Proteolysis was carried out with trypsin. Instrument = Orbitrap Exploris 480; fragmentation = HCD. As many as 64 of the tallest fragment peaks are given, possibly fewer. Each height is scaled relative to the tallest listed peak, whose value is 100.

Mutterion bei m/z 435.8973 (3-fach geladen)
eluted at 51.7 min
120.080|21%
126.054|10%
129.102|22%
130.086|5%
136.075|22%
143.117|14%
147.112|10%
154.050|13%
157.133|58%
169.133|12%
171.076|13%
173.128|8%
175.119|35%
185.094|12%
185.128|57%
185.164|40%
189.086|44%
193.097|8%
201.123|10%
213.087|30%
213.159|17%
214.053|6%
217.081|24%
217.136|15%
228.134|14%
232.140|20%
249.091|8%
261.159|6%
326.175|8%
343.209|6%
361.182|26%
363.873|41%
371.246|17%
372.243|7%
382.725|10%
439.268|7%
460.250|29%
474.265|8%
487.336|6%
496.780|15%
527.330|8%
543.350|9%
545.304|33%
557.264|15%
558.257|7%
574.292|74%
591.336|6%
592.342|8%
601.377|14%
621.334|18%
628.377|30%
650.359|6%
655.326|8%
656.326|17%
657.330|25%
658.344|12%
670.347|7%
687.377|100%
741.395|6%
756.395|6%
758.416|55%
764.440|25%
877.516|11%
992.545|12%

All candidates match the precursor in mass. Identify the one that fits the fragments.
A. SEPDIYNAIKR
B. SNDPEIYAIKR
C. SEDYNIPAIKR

Option A: SEPDIYNAIKR.

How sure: very high, 99%
Identified fragments: 136.075 imm Y | 175.119 y1 | 189.086 a2 | 217.081 b2 | 363.873 y9(3+) | 382.725 y6(2+) | 439.268 y7(2+) | 487.336 y4 | 496.780 y8(2+) | 545.304 y9(2+) | 601.377 y5 | 764.440 y6 | 877.516 y7 | 992.545 y8